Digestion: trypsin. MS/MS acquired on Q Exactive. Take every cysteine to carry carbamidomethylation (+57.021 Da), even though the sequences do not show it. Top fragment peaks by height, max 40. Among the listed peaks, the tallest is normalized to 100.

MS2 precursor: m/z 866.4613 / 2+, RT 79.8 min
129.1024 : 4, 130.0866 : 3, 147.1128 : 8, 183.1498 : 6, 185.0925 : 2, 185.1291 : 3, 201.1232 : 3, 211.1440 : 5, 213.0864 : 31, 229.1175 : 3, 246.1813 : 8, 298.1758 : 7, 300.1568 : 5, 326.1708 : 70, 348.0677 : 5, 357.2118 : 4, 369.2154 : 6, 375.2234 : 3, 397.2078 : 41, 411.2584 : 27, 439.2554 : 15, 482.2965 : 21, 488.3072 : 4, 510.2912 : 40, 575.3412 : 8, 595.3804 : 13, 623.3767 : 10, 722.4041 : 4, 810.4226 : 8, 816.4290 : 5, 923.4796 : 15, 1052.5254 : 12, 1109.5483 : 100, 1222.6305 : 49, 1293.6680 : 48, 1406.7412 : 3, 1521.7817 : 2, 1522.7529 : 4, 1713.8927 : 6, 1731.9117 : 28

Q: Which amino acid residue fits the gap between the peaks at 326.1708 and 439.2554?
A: Gap: 113.0846 | Match: leucine or isoleucine (L/I) | Residue mass: 113.0841

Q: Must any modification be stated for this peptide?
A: No modifications to list.

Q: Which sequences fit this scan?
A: LPDIAIGESNFSLEVK [confident]

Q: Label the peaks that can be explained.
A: 129.1024 (y1-H2O), 130.0866 (y1-NH3), 147.1128 (y1), 183.1498 (a2), 185.0925 (internal PD-CO), 185.1291 (internal IA), 201.1232 (internal SL), 211.1440 (b2), 213.0864 (internal PD), 229.1175 (internal DI), 246.1813 (y2), 298.1758 (a3), 300.1568 (internal DIA), 326.1708 (b3), 357.2118 (y3-H2O), 375.2234 (y3), 397.2078 (internal PDIA), 411.2584 (a4), 439.2554 (b4), 482.2965 (a5), 488.3072 (y4), 510.2912 (b5), 575.3412 (y5), 595.3804 (a6), 623.3767 (b6), 722.4041 (y6), 923.4796 (y8), 1052.5254 (y9), 1109.5483 (y10), 1222.6305 (y11), 1293.6680 (y12), 1406.7412 (y13), 1521.7817 (y14), 1731.9117 (parent)

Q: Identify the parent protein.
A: MIP05510p (CG12973, Q9VP43), residues 944 to 959.

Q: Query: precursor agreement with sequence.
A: Against the calculated m/z of 866.4618, the error is -0.6 ppm.

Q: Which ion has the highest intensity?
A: The m/z 1109.5483 peak is y10, meaning the last 10 residues (GESNFSLEVK), charge 1+.

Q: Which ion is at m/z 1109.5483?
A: m/z 1109.5483 is identified as y10, representing the last 10 residues (GESNFSLEVK), charge 1+.